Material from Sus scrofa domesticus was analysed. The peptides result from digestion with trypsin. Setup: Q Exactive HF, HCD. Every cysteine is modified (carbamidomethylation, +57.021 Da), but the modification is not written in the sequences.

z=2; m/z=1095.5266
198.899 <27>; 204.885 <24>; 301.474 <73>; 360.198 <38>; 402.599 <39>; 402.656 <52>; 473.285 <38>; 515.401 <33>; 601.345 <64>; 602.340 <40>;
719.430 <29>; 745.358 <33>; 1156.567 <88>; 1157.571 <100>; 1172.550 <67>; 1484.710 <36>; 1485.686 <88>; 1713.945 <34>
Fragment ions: y3 +GQR at 360.198; y4 +L at 473.285; y6 +GA at 601.345; y11 at 1156.567; y15 at 1484.710; b8-H2O at 745.358; y11 iso1 at 1157.571
Likeliest peptide: TETGGLFGPSSPQSQDGALGQR - low